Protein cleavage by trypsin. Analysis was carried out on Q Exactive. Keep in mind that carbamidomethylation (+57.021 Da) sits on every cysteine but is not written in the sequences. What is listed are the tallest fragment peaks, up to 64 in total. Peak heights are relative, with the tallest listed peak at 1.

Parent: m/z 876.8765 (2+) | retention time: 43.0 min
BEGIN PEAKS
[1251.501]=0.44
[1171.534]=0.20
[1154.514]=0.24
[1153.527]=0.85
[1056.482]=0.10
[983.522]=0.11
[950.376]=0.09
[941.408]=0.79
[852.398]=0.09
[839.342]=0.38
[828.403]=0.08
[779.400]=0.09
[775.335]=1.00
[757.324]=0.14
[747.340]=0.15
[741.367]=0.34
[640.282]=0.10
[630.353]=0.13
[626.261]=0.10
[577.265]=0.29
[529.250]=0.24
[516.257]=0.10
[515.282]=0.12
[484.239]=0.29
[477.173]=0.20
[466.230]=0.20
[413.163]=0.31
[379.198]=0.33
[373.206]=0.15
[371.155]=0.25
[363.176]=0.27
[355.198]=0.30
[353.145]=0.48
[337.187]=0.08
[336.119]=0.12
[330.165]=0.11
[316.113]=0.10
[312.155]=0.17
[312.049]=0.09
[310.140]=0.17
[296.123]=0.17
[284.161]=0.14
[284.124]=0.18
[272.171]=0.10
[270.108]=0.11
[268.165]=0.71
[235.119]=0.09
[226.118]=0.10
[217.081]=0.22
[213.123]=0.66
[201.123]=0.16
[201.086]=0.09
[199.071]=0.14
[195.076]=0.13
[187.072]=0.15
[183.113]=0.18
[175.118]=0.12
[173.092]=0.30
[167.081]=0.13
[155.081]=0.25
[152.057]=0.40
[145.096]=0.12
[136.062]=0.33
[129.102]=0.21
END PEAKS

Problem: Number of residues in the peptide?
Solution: A total of 16 residues.

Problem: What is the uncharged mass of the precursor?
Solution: With 1.00728 as the proton mass, (m/z − 1.00728) × 2 = 1751.738 Da.

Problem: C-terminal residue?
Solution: Proline, i.e. P.

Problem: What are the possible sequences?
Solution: ATLSEPGEEPQHPS[Phospho]PP (high)

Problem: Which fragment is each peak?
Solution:
y11-H3PO4	1153.527
b3-H2O	268.165
y2	213.123
y11	1251.501
y7	839.342
y7-H3PO4	741.367
y4-H3PO4	379.198
internal EPGE	413.163
b4-H2O	355.198
b2	173.092
y11-H3PO4^2	577.265
b5-H2O	484.239
internal PQH	363.176
internal SEPG	371.155
b2-H2O	155.081
internal SE	217.081
y4	477.173
internal LS-H2O	183.113
internal EPG	284.124
internal LSE-H2O	312.155
internal LS	201.123
b4	373.206
internal GE	187.072
internal SE-H2O	199.071
a2	145.096
internal LSE	330.165
internal GEE	316.113
y5-H3PO4	516.257
internal PQ	226.118
y8-H2O	950.376
internal HP	235.119

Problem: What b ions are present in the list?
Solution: b2 and b4.

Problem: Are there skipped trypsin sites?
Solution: Missed sites: 0.

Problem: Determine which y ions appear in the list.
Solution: y2, y4, y7 and y11.